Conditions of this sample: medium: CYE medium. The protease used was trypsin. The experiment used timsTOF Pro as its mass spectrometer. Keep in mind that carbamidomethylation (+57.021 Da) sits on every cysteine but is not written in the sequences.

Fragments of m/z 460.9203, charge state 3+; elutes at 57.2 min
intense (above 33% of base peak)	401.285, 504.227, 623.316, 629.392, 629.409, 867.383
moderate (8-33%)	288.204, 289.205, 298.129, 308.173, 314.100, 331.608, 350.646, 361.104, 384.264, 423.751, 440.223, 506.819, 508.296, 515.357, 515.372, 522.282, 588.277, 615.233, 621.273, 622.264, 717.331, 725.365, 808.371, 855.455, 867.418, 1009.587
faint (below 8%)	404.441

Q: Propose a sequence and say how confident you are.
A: GHILSDEDLIIR [99%]

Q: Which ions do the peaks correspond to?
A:
y3 401.285
b6 623.316
y5 629.392
b8 867.383
y3-NH3 384.264
y2 288.204
b3 308.173
y7-H2O 855.455
b5 508.296

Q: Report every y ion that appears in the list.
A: y2, y3 and y5.

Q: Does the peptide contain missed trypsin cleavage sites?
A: No missed sites.

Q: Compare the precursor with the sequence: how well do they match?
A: That is an error of -1.3 ppm, since the calculated m/z is 460.9209.